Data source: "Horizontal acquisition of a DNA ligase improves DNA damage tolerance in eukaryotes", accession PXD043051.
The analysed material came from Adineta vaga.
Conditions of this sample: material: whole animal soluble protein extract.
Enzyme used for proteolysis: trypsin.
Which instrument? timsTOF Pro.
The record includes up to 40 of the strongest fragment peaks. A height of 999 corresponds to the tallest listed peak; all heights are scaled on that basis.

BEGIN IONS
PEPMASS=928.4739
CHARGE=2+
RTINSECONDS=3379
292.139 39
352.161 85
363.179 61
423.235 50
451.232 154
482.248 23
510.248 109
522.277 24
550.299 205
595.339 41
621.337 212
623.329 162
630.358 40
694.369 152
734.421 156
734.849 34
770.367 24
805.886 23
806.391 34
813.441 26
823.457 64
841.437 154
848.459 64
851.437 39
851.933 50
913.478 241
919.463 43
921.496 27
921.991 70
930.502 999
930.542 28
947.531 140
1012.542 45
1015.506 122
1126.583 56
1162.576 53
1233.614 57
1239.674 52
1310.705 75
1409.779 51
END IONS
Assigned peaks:
1015.506	y11
1162.576	y12
1233.614	y13
851.437	y17²⁺
292.139	b3
363.179	b4
510.248	b5
623.329	b6
694.369	b7
841.437	b8
734.849	b15²⁺
770.367	b16²⁺
805.886	b17²⁺
595.339	a6
813.441	a8
919.463	precursor-H2O²⁺
806.391	b17²⁺ 13C
851.933	y17²⁺ 13C
Best match: PGHAFLAFPDDASAAAAVK
Reliability: high, 99%
Elemental formula: C85H126N22O25; Error: +3.7 ppm; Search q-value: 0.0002; Stretches of unproven order: P1-G2, P9-A15, V18-K19